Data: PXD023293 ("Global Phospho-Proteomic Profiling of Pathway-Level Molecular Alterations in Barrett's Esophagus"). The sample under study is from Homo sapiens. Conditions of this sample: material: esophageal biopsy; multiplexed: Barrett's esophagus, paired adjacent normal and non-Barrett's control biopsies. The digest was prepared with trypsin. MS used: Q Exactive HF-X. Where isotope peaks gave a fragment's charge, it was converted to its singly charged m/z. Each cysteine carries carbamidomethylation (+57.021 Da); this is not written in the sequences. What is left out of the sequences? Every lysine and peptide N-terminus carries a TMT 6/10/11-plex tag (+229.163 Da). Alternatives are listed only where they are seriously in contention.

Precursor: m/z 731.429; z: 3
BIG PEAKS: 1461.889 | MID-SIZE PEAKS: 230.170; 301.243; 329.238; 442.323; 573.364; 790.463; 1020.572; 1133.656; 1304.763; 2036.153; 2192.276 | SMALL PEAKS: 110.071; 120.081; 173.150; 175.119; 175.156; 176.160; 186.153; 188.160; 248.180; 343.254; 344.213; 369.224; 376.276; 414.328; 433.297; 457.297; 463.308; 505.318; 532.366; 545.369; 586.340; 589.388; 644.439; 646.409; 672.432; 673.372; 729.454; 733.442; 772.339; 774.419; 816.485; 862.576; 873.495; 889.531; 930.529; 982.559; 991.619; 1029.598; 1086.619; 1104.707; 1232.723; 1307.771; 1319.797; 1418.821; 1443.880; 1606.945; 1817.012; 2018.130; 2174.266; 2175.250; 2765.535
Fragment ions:
376.276  y1 +K
505.318  y2 +E
862.576  y3 +K
991.619  y4 +E
1104.707  y5 +I
1319.797  y7 +SQ
1606.945  y10 +STV
344.213  b1 +N
457.297  b2 +L
586.340  b3 +E
673.372  b4 +S
774.419  b5 +T
873.495  b6 +V
1817.012  b12
2192.276  parent
230.170  whole tag
Putative peptide: NLESTVSQIEKEK, probability 90%
PTMs: only the fixed ones | Theoretical neutral mass: 2191.2668 Da | Cleavages seen: 11 of 12 | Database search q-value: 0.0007 | From protein: Rho-associated protein kinase 1 (ROCK1, Q13464) | Location: 476-488